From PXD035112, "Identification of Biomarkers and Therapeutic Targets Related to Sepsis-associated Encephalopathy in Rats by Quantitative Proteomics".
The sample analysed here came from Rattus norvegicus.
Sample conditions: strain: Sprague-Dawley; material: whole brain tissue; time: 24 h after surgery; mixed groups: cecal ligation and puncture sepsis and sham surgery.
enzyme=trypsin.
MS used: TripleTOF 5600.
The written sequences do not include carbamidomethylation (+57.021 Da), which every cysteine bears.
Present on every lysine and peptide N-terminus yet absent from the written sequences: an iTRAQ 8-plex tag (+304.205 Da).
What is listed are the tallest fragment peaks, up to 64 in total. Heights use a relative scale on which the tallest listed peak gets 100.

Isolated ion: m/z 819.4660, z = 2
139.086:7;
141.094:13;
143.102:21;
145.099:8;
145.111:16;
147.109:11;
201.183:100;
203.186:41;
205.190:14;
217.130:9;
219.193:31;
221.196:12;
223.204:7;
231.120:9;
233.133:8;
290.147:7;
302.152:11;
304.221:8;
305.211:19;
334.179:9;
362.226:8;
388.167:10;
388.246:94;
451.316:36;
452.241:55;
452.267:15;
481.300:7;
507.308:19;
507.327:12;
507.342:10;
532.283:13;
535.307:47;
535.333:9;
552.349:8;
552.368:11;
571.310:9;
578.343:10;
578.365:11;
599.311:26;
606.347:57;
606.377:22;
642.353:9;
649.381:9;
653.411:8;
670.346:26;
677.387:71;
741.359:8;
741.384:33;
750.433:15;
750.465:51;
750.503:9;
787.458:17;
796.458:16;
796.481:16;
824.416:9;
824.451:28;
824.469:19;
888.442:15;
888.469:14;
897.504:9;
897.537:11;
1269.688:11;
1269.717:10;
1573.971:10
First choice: M[Oxidation]FAAFPTTK (confidence 0.99)
Formula: C62[13C]14H120N16[15N]2O19S; Mass error: +4.0 ppm; Matched intensity: 35%; Residues whose order the peaks leave open: none
Peak identities:
* 451.32 = y1
* 552.37 = y2
* 653.41 = y3
* 750.47 = y4
* 897.54 = y5
* 452.24 = b1
* 599.31 = b2
* 670.35 = b3
* 741.38 = b4
* 888.47 = b5
* 535.33 = y2-NH3
* 677.39 = b4-CH4SO
* 824.45 = b5-CH4SO
* 571.31 = a2
* 642.35 = a3
* 787.46 = parent-CH4SO++
* 290.15 = internal-FAA
* 305.21 = tag ion